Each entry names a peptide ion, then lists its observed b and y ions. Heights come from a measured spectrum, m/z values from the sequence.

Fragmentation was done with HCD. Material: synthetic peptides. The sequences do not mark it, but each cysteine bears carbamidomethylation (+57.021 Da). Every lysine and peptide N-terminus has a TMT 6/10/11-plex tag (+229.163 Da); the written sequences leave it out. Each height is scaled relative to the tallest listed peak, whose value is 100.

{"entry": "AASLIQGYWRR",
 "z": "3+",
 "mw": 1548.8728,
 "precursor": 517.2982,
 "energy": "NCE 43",
 "peaks": {"175.119": [48, "y1"], "259.153": [2, "y3^2"], "301.207": [12, "b1"], "331.220": [2, "y2"], "340.685": [1, "y4^2"], "369.196": [4, "y5^2"], "372.244": [26, "b2"], "433.225": [3, "y6^2"], "459.276": [100, "b3"], "489.767": [2, "y7^2"], "572.361": [57, "b4"], "589.825": [2, "y9^2"], "625.344": [3, "y10^2"], "685.445": [10, "b5"], "737.384": [5, "y5"], "813.503": [2, "b6"], "865.443": [3, "y6"], "870.525": [2, "b7"], "978.527": [1, "y7"]}}

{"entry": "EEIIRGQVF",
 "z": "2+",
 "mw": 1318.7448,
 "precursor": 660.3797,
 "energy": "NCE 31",
 "peaks": {"166.086": [16, "y1"], "265.155": [18, "y2"], "359.213": [35, "b1"], "360.214": [2, "y6^2"], "435.766": [56, "b5^2"], "464.277": [21, "b6^2"], "488.255": [45, "b2"], "528.306": [74, "b7^2"], "577.840": [100, "b8^2"], "601.339": [70, "b3"], "606.336": [10, "y5"], "714.424": [75, "b4"], "719.420": [19, "y6"], "832.504": [40, "y7"], "870.525": [3, "b5"], "927.546": [8, "b6"], "961.547": [47, "y8"], "1055.605": [6, "b7"], "1154.673": [2, "b8"]}}

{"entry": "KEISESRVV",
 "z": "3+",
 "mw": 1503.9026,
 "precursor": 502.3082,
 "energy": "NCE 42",
 "peaks": {"118.086": [15, "y1"], "217.155": [17, "y2"], "294.218": [26, "b1^2"], "358.739": [100, "b2^2"], "373.256": [7, "y3"], "415.281": [38, "b3^2"], "458.797": [45, "b4^2"], "460.288": [84, "y4"], "523.318": [82, "b5^2"], "566.834": [51, "b6^2"], "587.428": [4, "b1"], "589.330": [17, "y5"], "716.471": [7, "b2"], "789.446": [25, "y7"], "918.489": [17, "y8"]}}

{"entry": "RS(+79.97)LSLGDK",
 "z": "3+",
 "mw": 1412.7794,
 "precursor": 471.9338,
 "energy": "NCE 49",
 "peaks": {"193.639": [100, "b1^2"], "277.138": [34, "b2^2"], "376.276": [92, "y1"], "377.197": [2, "b4^2"], "386.271": [17, "b1"], "491.303": [15, "y2"], "548.324": [56, "y3"], "661.408": [8, "y4"], "748.440": [4, "y5"], "861.524": [2, "y6"]}}

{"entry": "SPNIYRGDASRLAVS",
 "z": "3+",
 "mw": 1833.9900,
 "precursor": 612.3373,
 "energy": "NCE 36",
 "peaks": {"106.050": [9, "y1"], "205.118": [18, "y2"], "317.202": [45, "b1"], "480.777": [27, "b6^2"], "528.298": [91, "b3"], "566.801": [100, "b8^2"], "602.320": [36, "b9^2"], "632.373": [9, "y6"], "641.382": [73, "b4"], "645.836": [9, "b10^2"], "654.357": [18, "y12^2"], "703.410": [82, "y7"], "759.905": [36, "y14^2"], "804.445": [18, "b5"], "818.437": [9, "y8"], "875.458": [45, "y9"]}}

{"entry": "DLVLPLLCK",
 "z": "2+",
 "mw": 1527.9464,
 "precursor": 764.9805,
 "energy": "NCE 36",
 "peaks": {"345.197": [40, "b1"], "376.276": [17, "y1"], "458.281": [52, "b2"], "536.306": [26, "y2"], "557.350": [86, "b3"], "649.390": [19, "y3"], "670.434": [67, "b4"], "762.474": [7, "y4"], "767.486": [4, "b5"], "859.527": [100, "y5"], "880.570": [10, "b6"], "972.611": [31, "y6"], "993.655": [6, "b7"], "1071.680": [9, "y7"], "1153.685": [2, "b8"], "1184.764": [7, "y8"]}}

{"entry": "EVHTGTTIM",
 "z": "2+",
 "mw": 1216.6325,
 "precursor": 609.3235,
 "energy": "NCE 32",
 "peaks": {"150.058": [8, "y1"], "263.142": [19, "y2"], "348.698": [43, "b4^2"], "359.213": [22, "b1"], "377.208": [54, "b5^2"], "427.732": [65, "b6^2"], "458.281": [43, "b2"], "478.256": [65, "b7^2"], "534.798": [14, "b8^2"], "595.340": [100, "b3"], "696.388": [22, "b4"], "753.409": [27, "b5"], "854.457": [19, "b6"], "955.505": [14, "b7"]}}

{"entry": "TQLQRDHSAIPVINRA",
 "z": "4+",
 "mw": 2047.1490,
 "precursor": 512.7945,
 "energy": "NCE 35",
 "peaks": {"246.156": [1, "y2"], "331.218": [1, "b1"], "335.206": [31, "y6^2"], "360.199": [6, "y3"], "370.207": [16, "b7^3"], "399.218": [25, "b8^3"], "422.897": [10, "b9^3"], "428.764": [1, "b5^2"], "459.276": [3, "b2"], "473.283": [51, "y4"], "486.277": [22, "b6^2"], "554.807": [30, "b7^2"], "572.352": [28, "y5"], "598.323": [38, "b8^2"], "633.841": [93, "b9^2"], "669.404": [100, "y6"], "690.383": [25, "b10^2"], "700.419": [1, "b4"], "782.488": [2, "y7"], "971.547": [1, "b6"]}}

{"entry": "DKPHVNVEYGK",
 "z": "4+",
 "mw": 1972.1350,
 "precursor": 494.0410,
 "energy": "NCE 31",
 "peaks": {"298.684": [8, "y3^2"], "312.860": [14, "b4^3"], "345.197": [4, "b1"], "345.883": [10, "b5^3"], "351.731": [6, "b2^2"], "376.276": [14, "y1"], "383.898": [100, "b6^3"], "400.258": [8, "b3^2"], "416.920": [30, "b7^3"], "433.297": [64, "y2"], "459.935": [34, "b8^3"], "468.787": [70, "b4^2"], "514.289": [2, "b9^3"], "518.321": [24, "b5^2"], "575.343": [40, "b6^2"], "596.361": [74, "y3"], "624.877": [14, "b7^2"], "689.398": [24, "b8^2"], "725.403": [34, "y4"], "824.472": [8, "y5"], "938.514": [4, "y6"]}}

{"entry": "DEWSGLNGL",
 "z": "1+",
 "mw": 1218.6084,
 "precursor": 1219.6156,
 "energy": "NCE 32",
 "peaks": {"303.166": [3, "y3"], "345.197": [49, "b1"], "474.240": [100, "b2"], "660.319": [73, "b3"], "746.383": [3, "y7"], "747.351": [61, "b4"], "804.373": [96, "b5"], "917.457": [62, "b6"], "1031.500": [48, "b7"], "1088.521": [20, "b8"]}}

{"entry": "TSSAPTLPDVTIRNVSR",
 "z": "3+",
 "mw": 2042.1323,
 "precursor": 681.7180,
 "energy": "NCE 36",
 "peaks": {"175.119": [23, "y1"], "262.151": [2, "y2"], "316.185": [1, "y5^2"], "331.218": [9, "b1"], "361.219": [2, "y3"], "372.727": [2, "y6^2"], "418.250": [4, "b2"], "423.251": [3, "y7^2"], "472.785": [100, "y8^2"], "475.262": [7, "y4"], "505.282": [12, "b3"], "530.299": [2, "y9^2"], "576.319": [46, "b4"], "578.825": [13, "y10^2"], "631.363": [4, "y5"], "635.367": [3, "y11^2"], "673.372": [2, "b5"], "685.891": [1, "y12^2"], "734.418": [20, "y13^2"], "769.936": [5, "y14^2"], "774.419": [34, "b6"], "784.946": [2, "b13^2"], "813.452": [8, "y15^2"], "841.967": [2, "b14^2"], "845.495": [2, "y7"], "856.968": [16, "y16^2"], "887.504": [21, "b7"], "891.502": [4, "b15^2"], "935.018": [17, "b16^2"], "1059.591": [1, "y9"], "1099.583": [24, "b9"], "1156.643": [9, "y10"], "1467.828": [4, "y13"]}}

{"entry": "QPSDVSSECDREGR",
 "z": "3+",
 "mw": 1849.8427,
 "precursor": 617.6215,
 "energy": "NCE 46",
 "peaks": {"175.119": [21, "y1"], "181.095": [2, "y3^2"], "232.140": [44, "y2"], "259.146": [29, "y4^2"], "316.659": [4, "y5^2"], "358.229": [100, "b1"], "361.183": [34, "y3"], "396.674": [12, "y6^2"], "455.282": [3, "b2"], "461.196": [2, "y7^2"], "504.712": [5, "y8^2"], "517.284": [11, "y4"], "542.314": [10, "b3"], "548.228": [6, "y9^2"], "597.762": [24, "y10^2"], "655.276": [2, "y11^2"], "657.341": [91, "b4"], "698.792": [4, "y12^2"], "747.318": [13, "y13^2"], "756.409": [6, "b5"], "792.342": [1, "y6"], "1008.416": [2, "y8"], "1095.448": [1, "y9"]}}

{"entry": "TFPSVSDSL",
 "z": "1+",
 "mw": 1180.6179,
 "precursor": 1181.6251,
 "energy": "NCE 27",
 "peaks": {"331.218": [27, "b1"], "478.286": [100, "b2"], "520.261": [2, "y5"], "575.339": [4, "b3"], "662.371": [24, "b4"], "704.346": [42, "y7"], "761.440": [57, "b5"], "848.472": [20, "b6"], "851.415": [31, "y8"], "963.498": [100, "b7"], "1050.531": [21, "b8"]}}